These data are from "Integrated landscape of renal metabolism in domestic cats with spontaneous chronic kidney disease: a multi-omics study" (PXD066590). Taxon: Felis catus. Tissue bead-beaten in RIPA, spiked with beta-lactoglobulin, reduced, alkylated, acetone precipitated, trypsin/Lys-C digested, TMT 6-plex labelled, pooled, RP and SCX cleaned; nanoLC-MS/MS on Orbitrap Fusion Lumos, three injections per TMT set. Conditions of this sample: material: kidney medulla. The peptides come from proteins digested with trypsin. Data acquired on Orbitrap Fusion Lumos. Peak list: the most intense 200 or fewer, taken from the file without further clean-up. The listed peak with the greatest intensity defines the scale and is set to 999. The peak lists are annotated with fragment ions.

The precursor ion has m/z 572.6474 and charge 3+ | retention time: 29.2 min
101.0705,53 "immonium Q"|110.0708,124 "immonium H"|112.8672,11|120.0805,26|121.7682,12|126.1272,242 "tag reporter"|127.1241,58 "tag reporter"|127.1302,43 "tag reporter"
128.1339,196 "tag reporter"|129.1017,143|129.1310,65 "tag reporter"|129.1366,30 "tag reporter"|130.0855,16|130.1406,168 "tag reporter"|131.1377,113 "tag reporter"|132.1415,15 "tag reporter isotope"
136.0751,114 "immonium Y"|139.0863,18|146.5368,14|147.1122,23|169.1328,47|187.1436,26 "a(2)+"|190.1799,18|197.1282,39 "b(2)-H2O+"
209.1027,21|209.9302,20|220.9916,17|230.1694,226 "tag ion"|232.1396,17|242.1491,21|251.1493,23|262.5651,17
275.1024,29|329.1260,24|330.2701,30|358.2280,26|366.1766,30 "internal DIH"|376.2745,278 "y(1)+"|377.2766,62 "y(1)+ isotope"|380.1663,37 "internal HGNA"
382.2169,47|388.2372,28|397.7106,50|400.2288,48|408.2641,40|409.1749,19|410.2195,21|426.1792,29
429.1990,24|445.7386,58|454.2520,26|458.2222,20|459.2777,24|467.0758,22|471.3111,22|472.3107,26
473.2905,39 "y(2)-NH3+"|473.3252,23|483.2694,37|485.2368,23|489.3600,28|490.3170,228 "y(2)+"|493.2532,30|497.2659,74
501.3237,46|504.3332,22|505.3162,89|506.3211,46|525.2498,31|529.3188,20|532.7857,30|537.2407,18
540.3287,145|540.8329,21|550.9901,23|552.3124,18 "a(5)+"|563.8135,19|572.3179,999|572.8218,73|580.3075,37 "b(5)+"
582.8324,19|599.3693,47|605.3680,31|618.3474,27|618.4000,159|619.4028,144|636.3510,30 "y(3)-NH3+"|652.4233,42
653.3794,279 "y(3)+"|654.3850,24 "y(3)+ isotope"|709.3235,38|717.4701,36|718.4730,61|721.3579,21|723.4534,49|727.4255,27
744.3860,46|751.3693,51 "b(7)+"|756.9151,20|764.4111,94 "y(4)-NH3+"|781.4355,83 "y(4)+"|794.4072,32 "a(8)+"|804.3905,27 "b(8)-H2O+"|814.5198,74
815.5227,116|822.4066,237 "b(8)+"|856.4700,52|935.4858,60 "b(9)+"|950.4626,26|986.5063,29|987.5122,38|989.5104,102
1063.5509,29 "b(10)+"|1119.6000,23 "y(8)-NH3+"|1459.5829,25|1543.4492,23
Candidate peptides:
* LTDIHGNALQYNK[TMT6plex], 99%
Monoisotopic mass: 1714.9205 Da
Bond coverage: 7 of 12
Species: Felis catus
Precursor neutral mass: 1714.920 Da